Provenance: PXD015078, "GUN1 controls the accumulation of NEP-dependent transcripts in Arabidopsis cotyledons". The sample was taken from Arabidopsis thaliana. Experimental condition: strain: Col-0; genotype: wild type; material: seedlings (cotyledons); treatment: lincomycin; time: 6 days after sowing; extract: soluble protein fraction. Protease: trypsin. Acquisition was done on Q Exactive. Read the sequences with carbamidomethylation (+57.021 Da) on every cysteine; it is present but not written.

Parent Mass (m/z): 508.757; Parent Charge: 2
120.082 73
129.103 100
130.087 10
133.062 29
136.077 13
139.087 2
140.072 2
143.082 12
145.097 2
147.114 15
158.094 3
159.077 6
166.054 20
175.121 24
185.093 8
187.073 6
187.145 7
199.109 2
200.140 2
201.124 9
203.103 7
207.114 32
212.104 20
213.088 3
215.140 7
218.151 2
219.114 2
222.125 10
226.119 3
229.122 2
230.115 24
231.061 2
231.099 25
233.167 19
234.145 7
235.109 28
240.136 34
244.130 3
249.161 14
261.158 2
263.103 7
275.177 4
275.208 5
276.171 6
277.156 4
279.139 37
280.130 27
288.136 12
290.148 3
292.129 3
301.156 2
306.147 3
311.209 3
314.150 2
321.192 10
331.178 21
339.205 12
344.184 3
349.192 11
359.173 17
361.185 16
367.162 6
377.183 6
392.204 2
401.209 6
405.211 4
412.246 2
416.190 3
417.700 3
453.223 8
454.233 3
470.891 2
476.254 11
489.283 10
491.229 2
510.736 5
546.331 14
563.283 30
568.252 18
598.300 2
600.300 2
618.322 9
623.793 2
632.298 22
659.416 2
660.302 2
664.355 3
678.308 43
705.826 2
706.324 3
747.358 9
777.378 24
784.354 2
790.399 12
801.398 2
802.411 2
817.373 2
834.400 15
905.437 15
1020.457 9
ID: [Gln->pyro-Glu]-QKVDSATER
Posterior probability: 99%
Formula: C41H69N13O17
Monoisotopic mass: 1015.4934 Da
Explained intensity: 21%
Backbone bonds with an ion: 6 of 8
Order taken from the database: Q1-K2, T7-E8
Marked peaks:
y1+ +R 175.121
y3+ +TE 405.211
y4+ +A 476.254
y5+ +S 563.283
y6+ +D 678.308
y7+ +V 777.378
b2+ +[Gln->pyro-Glu]-QK 240.136
b3+ +V 339.205
b4+ +D 454.233
y1-NH3+ 158.094
y4-NH3++ 230.115
y6-H2O+ 660.302
b2-H2O+ 222.125
b3-H2O+ 321.192
a3+ 311.209